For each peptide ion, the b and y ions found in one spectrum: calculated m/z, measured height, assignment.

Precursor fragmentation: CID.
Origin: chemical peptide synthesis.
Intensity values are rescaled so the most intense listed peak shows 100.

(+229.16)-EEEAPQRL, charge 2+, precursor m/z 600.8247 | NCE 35
688.335 <100.0%> b4
617.298 <94.0%> b3
584.352 <80.0%> y5
535.277 <66.0%> b7^2+
488.255 <41.0%> b2
713.394 <26.0%> y6
913.446 <23.0%> b6
842.437 <21.0%> y7
359.213 <20.0%> b1
513.314 <20.0%> y4
785.388 <4.0%> b5
288.203 <3.0%> y2

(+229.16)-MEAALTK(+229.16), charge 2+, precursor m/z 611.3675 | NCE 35
732.482 <100.0%> y5
590.407 <96.0%> y3
490.253 <94.0%> b2
861.524 <71.0%> y6
632.328 <67.0%> b4
477.323 <65.0%> y2
561.290 <64.0%> b3
661.445 <58.0%> y4
745.412 <55.0%> b5
376.276 <48.0%> y1
361.211 <36.0%> b1
846.459 <28.0%> b6
331.226 <3.0%> y4^2+

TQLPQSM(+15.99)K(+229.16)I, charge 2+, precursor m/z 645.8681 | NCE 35
474.773 <100.0%> y6^2+
948.539 <69.0%> y6
531.315 <68.0%> y7^2+
636.395 <27.0%> y3
580.321 <23.0%> b8^2+
230.114 <18.0%> b2
343.198 <18.0%> b3
1061.623 <9.0%> y7
723.427 <6.0%> y4
489.360 <5.0%> y2
568.309 <3.0%> b5
595.344 <2.0%> y8^2+
802.376 <2.0%> b7
851.486 <2.0%> y5

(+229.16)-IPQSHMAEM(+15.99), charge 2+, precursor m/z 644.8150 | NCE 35
562.292 <100.0%> b8^2+
497.771 <38.0%> b7^2+
462.252 <23.0%> b6^2+
923.497 <19.0%> b6
946.376 <19.0%> y8
792.457 <17.0%> b5
396.732 <16.0%> b5^2+
343.254 <14.0%> b1
994.534 <12.0%> b7
497.173 <8.0%> y4
366.133 <6.0%> y3
568.366 <5.0%> b3
655.398 <5.0%> b4
295.096 <3.0%> y2
634.232 <3.0%> y5
721.264 <3.0%> y6
1123.577 <2.0%> b8